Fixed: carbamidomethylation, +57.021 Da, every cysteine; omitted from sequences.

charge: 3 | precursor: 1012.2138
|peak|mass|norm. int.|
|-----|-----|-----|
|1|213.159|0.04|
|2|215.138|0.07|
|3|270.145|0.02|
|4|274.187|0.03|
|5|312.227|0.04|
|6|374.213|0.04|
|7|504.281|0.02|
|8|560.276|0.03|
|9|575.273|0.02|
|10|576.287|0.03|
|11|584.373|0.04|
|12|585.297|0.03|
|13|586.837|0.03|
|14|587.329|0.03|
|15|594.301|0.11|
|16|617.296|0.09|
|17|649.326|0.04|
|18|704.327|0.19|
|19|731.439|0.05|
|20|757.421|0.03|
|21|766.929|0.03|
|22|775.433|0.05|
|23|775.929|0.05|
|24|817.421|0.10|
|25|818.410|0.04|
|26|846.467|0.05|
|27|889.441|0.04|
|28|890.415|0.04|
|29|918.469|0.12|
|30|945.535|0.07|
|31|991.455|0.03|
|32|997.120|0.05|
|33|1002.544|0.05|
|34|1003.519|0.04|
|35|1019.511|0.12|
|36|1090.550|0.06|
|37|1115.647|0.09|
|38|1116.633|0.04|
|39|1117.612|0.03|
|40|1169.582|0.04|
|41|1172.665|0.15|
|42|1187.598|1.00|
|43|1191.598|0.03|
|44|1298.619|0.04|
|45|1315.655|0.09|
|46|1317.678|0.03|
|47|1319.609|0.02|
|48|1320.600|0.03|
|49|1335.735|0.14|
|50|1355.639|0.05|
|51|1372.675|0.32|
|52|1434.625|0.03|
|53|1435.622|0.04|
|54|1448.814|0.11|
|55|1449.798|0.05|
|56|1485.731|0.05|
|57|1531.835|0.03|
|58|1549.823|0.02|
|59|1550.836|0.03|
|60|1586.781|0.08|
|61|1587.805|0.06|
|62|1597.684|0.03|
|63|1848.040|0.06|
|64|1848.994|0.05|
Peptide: KLQTLFDVGLGYITLGQPATTLSGGEAQR (confidence 99%)
Chemical formula: C135H220N36O43 | Share of listed intensity explained: 76% | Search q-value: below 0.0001 | Source protein: UvrABC system protein A (uvrA, A0ABM5M1K5) | Position in protein: 807-835 | Species: Bacillus atrophaeus | Precursor neutral mass: 3033.620 Da
Peak identities:
y3	374.213
y5	560.276
y6	617.296
y7	704.327
y8	817.421
y9	918.469
y10	1019.511
y11	1090.550
y12	1187.598
y12²⁺	594.301
y13	1315.655
y14	1372.675
b5	584.373
b6	731.439
b7	846.467
b8	945.535
b9	1002.544
b10	1115.647
b11	1172.665
b11²⁺	586.837
b12	1335.735
b13	1448.814
b14²⁺	775.433
b17	1848.040
y12-H2O	1169.582
y12-H2O²⁺	585.297
y13-NH3	1298.619
y13-H2O²⁺	649.326
y14-NH3	1355.639
b14-H2O	1531.835
b14-NH3²⁺	766.929
int. TL	215.138
int. PAT	270.145
b14²⁺ 13C	775.929

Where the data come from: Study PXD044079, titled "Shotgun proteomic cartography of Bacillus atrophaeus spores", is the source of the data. Sample species: Bacillus atrophaeus ATCC 9372. Conditions of this sample: strain: ATCC 9372; material: spores; extract: SDS-PAGE single band, trypsin digest. Protease for the digest: trypsin. Tandem mass spectra were obtained on Q Exactive HF.